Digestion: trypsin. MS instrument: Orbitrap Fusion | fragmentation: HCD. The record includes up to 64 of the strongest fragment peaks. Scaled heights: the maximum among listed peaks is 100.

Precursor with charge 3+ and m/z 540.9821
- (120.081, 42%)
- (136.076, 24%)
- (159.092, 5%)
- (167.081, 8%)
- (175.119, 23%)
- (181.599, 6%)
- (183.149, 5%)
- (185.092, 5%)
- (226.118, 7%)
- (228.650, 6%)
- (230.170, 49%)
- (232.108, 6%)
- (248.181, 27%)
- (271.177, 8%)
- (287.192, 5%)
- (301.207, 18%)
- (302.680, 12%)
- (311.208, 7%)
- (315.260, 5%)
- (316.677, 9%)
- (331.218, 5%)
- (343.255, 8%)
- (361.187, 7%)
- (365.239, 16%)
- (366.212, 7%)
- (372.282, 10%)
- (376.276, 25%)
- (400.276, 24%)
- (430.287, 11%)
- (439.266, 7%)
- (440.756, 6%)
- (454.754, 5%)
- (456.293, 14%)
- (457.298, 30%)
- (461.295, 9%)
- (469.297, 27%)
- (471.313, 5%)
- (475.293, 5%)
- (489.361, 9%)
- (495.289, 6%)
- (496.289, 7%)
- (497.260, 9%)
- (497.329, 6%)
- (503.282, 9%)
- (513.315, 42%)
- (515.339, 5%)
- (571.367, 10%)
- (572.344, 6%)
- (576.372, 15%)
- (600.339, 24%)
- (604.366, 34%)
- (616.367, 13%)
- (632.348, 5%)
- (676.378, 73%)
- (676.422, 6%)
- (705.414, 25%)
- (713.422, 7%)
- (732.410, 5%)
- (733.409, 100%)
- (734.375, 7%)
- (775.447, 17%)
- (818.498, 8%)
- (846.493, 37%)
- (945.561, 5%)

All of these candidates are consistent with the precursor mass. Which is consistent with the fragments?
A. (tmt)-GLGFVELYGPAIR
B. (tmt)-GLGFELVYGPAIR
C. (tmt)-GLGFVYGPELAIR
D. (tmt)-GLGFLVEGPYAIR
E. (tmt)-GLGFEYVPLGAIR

B, (tmt)-GLGFELVYGPAIR.

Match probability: 99%
Annotated peaks: 120.08 imm F, 136.08 imm Y, 175.12 y_1, 226.12 int(GPA), 228.65 y_4^2, 230.17 intact tag, 271.18 y_2-NH3, 287.19 b_1, 372.28 a_2, 400.28 b_2, 439.27 y_4-NH3, 456.29 y_4, 457.30 b_3, 496.29 y_5-NH3, 513.32 y_5, 576.37 a_4, 604.37 b_4, 676.38 y_6, 705.41 a_5, 733.41 b_5, 775.45 y_7, 818.50 a_6, 846.49 b_6, 945.56 b_7